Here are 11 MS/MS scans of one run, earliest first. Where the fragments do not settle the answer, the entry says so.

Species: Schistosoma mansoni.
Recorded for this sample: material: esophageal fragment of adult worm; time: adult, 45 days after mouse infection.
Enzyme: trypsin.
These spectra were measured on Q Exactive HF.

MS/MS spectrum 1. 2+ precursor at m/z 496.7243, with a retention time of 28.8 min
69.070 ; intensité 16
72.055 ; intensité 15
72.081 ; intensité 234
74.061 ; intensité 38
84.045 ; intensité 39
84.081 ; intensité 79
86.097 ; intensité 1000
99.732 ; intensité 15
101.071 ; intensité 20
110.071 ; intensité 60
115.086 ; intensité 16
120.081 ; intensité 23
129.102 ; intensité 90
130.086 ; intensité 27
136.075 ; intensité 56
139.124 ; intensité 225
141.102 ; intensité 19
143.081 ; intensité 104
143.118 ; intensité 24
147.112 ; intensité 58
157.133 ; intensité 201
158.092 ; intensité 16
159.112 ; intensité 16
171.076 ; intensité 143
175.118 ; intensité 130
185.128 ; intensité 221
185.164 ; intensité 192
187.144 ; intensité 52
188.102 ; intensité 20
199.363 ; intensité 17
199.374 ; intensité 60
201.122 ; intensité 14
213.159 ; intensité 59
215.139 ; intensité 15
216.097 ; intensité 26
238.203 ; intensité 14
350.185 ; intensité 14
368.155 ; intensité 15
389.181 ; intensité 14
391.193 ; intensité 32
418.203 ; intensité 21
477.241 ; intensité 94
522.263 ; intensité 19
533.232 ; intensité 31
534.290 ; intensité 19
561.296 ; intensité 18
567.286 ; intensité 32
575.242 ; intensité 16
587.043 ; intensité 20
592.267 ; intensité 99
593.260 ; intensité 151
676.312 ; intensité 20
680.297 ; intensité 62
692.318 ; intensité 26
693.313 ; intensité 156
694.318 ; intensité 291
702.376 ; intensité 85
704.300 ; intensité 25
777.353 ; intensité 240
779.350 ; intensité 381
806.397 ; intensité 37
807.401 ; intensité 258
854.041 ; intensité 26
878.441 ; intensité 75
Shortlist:
#1 (cam)-GTPFDENR, probability 0.35
#2 something unlisted, probability 0.65
Fragment annotation:
74.061,imm. T
84.045,imm. E-H2O
120.081,imm. F
158.092,y1-NH3
175.118,y1
188.102,a2
216.097,b2
389.181,y6(2+)
418.203,y3
533.232,y4
575.242,b5
680.297,y5
704.300,b6
777.353,y6

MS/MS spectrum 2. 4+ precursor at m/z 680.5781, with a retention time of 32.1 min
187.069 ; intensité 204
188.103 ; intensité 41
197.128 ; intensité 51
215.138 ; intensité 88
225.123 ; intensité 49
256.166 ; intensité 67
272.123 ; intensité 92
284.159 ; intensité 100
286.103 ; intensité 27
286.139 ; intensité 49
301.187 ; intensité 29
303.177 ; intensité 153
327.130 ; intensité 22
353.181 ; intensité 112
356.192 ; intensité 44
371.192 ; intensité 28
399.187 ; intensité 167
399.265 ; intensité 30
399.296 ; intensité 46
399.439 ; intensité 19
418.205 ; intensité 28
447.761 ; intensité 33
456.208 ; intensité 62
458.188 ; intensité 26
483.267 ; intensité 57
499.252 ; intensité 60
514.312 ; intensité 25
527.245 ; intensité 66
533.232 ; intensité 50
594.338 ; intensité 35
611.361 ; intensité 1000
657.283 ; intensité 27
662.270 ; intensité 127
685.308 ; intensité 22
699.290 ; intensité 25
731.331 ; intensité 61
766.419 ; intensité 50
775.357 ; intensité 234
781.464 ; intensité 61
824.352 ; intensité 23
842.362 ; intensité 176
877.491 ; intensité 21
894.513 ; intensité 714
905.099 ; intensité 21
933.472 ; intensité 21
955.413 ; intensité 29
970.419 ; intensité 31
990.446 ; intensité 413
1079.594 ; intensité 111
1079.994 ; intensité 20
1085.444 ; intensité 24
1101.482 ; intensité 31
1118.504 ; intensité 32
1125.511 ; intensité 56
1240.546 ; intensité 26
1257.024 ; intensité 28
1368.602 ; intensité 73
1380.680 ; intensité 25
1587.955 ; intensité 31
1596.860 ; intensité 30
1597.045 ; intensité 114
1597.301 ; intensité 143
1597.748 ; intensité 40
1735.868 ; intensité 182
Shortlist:
#1 GEVGDP(ox)GIDGAP(ox)GGKGEDGQP(ox)GLPGRPGK, probability 0.35
#2 something unlisted, probability 0.65
Fragment annotation:
187.069,b2
272.123,int(VGD)
284.159,y3-NH3
286.103,int(GDP(ox))
286.139,b3
301.187,y3
356.192,int(P(ox)GGK)
399.187,int(DP(ox)GI)
447.761,y9(2+)
456.208,int(P(ox)GIDG)
458.188,b5
514.312,y5
527.245,int(P(ox)GIDGA)
594.338,y6-NH3
611.361,y6
781.464,y8
877.491,y9-NH3
894.513,y9
1079.594,y11
1380.680,y14
1735.868,y18

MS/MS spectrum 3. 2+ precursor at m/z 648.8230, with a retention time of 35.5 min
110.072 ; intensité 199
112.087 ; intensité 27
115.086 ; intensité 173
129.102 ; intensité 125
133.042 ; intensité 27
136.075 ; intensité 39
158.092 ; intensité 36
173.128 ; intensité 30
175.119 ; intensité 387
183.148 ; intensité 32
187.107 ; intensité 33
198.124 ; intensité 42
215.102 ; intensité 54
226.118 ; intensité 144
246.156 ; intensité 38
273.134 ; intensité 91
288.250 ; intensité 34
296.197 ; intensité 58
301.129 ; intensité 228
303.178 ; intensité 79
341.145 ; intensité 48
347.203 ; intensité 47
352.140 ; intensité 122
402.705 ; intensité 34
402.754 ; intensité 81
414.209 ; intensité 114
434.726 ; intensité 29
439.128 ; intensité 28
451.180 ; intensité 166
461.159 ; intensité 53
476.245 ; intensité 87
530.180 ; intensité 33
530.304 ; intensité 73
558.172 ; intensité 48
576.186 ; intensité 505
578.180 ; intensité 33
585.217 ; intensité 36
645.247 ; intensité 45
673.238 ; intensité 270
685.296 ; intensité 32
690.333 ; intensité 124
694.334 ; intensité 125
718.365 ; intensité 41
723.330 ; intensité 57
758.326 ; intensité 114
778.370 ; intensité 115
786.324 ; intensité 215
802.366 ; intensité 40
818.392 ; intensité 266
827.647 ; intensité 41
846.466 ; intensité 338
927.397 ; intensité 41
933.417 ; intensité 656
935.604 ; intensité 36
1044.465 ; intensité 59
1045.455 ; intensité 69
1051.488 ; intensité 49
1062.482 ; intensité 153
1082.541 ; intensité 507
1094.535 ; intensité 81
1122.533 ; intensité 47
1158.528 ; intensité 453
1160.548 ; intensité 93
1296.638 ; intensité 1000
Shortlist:
#1 VDVDKLEETAR plus a sodium ion in place of a proton (+21.982 Da), site not determined, probability 0.90
Fragment annotation:
112.087,imm. R-NH3
158.092,y1-NH3
175.119,y1
187.107,a2
215.102,b2
246.156,y2
347.203,y3
451.180,b4
476.245,y4
718.365,y6
846.466,y7
933.417,b8-NH3
1051.488,b9
1082.541,y9
1094.535,a10
1122.533,b10
1296.638,precursor

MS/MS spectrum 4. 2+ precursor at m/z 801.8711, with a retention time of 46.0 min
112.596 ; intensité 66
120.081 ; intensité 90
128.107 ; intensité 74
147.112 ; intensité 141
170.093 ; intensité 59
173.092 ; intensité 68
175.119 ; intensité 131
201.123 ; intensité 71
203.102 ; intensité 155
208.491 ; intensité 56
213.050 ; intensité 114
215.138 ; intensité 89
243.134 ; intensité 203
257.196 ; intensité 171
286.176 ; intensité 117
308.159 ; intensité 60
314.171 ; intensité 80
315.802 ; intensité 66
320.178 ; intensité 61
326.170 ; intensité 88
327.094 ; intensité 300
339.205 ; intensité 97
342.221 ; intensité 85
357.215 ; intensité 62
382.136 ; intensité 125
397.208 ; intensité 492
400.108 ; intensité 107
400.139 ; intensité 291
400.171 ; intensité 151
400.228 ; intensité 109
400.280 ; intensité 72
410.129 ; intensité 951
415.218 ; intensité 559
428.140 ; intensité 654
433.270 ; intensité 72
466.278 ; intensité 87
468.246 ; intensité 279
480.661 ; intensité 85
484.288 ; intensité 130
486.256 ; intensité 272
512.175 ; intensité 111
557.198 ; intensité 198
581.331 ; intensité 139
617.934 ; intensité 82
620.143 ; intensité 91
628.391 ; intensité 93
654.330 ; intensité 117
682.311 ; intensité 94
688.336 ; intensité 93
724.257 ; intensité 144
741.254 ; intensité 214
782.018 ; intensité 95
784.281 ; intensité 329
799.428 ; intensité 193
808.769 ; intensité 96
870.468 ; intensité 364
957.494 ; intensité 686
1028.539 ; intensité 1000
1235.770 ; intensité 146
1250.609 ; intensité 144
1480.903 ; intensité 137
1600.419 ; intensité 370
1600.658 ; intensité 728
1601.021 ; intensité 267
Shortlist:
#1 DN(-nh3)NTFASASLDHTVK, probability 0.50
#2 DNN(-nh3)TFASASLDHTVK, probability 0.20
#3 something unlisted, probability 0.30
Fragment annotation (best match):
120.081,imm. F
147.112,y1
213.050,b2
327.094,b3
410.129,b4-H2O
428.140,b4
466.278,y4-H2O
484.288,y4
557.198,b5-H2O
799.428,y7
870.468,y8
957.494,y9
1028.539,y10

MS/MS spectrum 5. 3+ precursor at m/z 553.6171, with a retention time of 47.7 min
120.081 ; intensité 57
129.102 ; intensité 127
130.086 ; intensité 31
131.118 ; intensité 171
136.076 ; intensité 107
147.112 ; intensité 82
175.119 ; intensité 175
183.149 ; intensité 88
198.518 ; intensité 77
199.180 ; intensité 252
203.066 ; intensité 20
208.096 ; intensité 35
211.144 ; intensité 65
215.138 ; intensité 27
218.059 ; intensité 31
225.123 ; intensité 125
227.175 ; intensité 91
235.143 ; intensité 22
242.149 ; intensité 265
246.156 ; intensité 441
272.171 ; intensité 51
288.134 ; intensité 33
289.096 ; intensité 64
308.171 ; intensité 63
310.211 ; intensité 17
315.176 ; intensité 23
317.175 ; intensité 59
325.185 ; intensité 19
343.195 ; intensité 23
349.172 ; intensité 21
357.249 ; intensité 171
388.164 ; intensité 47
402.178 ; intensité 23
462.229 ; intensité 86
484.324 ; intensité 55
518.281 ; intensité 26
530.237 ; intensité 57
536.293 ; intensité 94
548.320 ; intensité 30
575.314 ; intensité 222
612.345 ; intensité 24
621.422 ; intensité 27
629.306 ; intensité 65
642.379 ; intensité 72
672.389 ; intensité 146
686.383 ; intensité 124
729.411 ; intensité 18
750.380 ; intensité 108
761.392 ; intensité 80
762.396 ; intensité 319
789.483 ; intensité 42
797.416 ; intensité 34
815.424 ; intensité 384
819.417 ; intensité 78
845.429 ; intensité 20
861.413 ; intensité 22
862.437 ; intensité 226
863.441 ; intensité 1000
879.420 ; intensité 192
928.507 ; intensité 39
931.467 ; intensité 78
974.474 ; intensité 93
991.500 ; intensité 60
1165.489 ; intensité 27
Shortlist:
#1 LQC(cam)QVVDSSN(deam)GIPIK, probability 0.85
#2 something unlisted, probability 0.15
Fragment annotation:
129.102,y1-H2O
130.086,y1-NH3
147.112,y1
225.123,b2-NH3
242.149,b2
357.249,y3
402.178,b3
530.237,b4
629.306,b5
642.379,y6
729.411,y7
931.467,y9

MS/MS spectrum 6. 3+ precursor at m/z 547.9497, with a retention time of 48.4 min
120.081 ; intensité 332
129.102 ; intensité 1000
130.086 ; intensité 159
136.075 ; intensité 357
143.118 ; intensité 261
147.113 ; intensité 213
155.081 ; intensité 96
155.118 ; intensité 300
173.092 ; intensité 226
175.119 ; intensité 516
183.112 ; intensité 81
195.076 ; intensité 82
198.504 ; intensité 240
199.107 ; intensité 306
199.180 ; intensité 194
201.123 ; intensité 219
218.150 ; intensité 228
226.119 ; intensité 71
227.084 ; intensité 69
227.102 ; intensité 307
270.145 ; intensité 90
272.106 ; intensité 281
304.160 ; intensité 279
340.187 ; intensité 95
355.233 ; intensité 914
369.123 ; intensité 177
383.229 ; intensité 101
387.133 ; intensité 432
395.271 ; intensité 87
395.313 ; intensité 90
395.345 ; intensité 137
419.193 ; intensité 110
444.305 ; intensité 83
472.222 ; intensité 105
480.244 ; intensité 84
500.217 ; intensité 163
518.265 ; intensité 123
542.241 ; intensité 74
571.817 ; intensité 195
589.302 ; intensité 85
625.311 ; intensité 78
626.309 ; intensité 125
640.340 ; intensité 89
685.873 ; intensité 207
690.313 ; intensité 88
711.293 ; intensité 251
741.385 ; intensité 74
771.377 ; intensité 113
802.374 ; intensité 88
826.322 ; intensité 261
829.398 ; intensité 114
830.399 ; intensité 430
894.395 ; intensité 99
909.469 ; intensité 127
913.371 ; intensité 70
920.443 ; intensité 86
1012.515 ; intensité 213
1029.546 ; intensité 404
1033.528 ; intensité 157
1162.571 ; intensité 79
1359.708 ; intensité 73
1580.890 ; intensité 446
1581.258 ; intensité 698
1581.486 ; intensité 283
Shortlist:
#1 C(pyrocam)KDLILQNDDLRR, probability 0.75
#2 something unlisted, probability 0.25
Fragment annotation:
175.119,y1
272.106,b2
355.233,int(ILQ)
369.123,b3-H2O
387.133,b3
444.305,y3
472.222,a4
500.217,b4
571.817,y9(2+)
685.873,y11(2+)
771.377,y6-NH3
1012.515,y8-NH3
1029.546,y8

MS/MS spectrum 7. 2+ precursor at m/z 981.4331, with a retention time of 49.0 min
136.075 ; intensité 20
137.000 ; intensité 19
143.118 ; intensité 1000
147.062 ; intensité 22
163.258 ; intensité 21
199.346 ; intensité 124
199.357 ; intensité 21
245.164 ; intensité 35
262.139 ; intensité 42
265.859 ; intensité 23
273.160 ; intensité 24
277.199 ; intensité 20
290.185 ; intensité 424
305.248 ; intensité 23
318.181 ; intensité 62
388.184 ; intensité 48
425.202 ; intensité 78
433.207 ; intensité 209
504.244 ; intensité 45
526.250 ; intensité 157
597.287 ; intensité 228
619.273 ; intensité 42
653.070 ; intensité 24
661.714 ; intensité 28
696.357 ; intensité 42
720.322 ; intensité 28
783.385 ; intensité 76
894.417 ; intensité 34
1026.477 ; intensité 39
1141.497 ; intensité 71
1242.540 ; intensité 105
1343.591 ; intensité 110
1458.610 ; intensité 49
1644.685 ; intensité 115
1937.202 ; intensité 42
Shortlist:
#1 (cam)-IFDADTTDDQSVATYDK, probability 0.70
#2 something unlisted, probability 0.30
Fragment annotation:
136.075,imm. Y
143.118,a1
262.139,y2
290.185,a2
318.181,b2
425.202,y3
433.207,b3
504.244,b4
526.250,y4
597.287,y5
619.273,b5
696.357,y6
720.322,b6
783.385,y7
894.417,y8-NH3
1026.477,y9
1141.497,y10
1242.540,y11
1343.591,y12
1458.610,y13
1644.685,y15

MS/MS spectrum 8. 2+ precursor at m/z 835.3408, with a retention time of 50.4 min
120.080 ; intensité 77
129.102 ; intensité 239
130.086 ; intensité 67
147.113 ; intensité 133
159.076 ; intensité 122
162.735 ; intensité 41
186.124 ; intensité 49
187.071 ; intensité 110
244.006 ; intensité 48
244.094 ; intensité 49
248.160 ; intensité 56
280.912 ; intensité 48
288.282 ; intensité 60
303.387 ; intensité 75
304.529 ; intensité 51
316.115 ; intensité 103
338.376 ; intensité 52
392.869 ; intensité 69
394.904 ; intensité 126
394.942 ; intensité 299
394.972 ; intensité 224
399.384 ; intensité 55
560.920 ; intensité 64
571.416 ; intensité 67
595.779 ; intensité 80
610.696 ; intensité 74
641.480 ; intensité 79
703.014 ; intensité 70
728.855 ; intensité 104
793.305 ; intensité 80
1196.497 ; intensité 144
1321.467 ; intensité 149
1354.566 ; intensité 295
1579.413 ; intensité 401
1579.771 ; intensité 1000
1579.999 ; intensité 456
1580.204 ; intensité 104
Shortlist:
#1 DAESAFNFQC(cam)ETTK plus a sodium ion in place of a proton (+21.982 Da), site not determined, probability 0.40
#2 something unlisted, probability 0.60
Fragment annotation:
120.080,imm. F
129.102,y1-H2O
130.086,y1-NH3
147.113,y1
159.076,a2
187.071,b2
248.160,y2
316.115,b3
1196.497,y9
1321.467,b11
1354.566,y11

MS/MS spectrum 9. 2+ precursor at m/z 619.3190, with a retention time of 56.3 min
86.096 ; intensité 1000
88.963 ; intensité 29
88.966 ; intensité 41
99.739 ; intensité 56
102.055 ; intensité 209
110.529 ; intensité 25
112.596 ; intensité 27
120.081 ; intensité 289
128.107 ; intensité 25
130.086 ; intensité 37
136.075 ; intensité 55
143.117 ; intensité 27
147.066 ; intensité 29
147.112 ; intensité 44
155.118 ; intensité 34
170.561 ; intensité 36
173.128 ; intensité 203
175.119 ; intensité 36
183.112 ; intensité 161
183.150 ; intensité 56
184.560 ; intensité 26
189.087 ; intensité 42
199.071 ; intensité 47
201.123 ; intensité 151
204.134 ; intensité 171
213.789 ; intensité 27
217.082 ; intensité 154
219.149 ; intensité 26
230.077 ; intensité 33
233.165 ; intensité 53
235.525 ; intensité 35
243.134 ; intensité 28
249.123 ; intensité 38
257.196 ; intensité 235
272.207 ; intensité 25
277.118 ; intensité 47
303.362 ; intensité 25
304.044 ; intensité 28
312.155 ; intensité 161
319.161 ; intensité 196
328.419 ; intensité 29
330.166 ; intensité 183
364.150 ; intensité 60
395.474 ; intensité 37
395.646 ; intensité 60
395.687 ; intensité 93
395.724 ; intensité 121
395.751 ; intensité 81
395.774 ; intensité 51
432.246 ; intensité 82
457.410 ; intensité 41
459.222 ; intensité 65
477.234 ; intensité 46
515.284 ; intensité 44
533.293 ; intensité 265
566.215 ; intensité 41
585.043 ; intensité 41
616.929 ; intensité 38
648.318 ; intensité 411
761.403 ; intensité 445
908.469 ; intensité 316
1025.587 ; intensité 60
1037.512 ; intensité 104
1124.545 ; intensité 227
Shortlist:
#1 LSEFIDTLN(deam)GK, probability 0.99
Fragment annotation:
86.096,imm. L/I
102.055,imm. E
120.081,imm. F
130.086,y1-NH3
147.112,y1
173.128,a2
183.112,b2-H2O
189.087,int(SE-CO)
199.071,int(SE-H2O)
201.123,b2
204.134,y2
217.082,int(SE)
249.123,int(EF-CO)
277.118,int(EF)
312.155,b3-H2O
319.161,y3
330.166,b3
364.150,int(SEF)
432.246,y4
459.222,b4-H2O
477.234,b4
515.284,y5-H2O
533.293,y5
648.318,y6
761.403,y7
908.469,y8
1037.512,y9
1124.545,y10

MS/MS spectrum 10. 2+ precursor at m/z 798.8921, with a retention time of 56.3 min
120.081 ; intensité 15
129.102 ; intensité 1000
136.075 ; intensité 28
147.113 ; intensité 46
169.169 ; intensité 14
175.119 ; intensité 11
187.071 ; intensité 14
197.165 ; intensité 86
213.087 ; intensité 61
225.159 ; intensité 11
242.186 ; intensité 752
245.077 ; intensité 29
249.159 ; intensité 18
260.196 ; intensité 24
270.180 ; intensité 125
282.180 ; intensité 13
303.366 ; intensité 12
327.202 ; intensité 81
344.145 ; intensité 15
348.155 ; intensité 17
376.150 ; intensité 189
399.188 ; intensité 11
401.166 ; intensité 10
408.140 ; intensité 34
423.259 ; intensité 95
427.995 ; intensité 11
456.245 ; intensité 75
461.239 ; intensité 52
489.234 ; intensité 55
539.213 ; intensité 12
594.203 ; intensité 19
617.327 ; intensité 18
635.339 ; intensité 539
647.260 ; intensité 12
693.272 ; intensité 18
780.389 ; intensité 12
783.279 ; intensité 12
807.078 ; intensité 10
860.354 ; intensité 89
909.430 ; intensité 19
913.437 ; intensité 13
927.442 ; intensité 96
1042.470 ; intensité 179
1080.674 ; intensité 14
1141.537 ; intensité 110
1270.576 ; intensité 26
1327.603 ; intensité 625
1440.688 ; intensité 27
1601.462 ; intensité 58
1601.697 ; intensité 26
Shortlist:
#1 (cam)-VIGEVDEYPDYIK, probability 0.85
#2 something unlisted, probability 0.15
Fragment annotation:
129.102,a1
136.075,imm. Y
147.113,y1
187.071,int(GE)
213.087,int(PD)
242.186,a2
245.077,int(DE)
260.196,y2
270.180,b2
327.202,b3
344.145,int(EVD)
376.150,int(YPD)
401.166,int(GEVD)
408.140,int(DEY)
423.259,y3
456.245,b4
489.234,int(PDYI)
539.213,int(YPDY)
617.327,y5-H2O
635.339,y5
780.389,y6-H2O
909.430,y7-H2O
927.442,y7
1042.470,y8
1141.537,y9
1270.576,y10
1327.603,y11
1440.688,y12

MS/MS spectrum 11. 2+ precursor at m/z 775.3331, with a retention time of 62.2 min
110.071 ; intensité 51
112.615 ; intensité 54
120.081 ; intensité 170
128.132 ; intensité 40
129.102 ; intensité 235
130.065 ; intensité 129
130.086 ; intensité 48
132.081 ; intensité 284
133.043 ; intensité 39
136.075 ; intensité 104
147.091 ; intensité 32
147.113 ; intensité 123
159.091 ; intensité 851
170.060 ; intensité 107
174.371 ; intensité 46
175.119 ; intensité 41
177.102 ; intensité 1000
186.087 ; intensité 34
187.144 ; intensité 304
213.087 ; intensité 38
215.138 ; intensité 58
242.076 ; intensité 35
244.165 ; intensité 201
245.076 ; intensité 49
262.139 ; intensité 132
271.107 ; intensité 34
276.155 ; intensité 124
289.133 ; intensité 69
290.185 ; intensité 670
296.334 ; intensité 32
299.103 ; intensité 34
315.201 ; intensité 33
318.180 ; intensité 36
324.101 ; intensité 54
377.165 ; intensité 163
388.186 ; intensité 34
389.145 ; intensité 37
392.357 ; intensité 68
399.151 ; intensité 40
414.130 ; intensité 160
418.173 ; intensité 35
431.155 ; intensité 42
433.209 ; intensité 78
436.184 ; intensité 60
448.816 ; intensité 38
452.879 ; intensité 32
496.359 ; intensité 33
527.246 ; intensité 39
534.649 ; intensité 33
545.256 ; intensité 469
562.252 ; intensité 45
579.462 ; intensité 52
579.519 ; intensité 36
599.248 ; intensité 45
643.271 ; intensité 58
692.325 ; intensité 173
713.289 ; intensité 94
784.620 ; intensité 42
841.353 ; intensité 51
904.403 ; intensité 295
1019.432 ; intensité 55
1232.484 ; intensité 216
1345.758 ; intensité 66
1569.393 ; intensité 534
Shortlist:
#1 (cam)-FLDEFQNYC(cam)KE, probability 0.75
#2 something unlisted, probability 0.25
Fragment annotation:
120.081,imm. F
133.043,imm. C(cam)
136.075,imm. Y
177.102,a1
276.155,y2
290.185,a2
318.180,b2
418.173,y3-H2O
433.209,b3
436.184,y3
562.252,b4
599.248,y4
713.289,y5
841.353,y6
1232.484,y9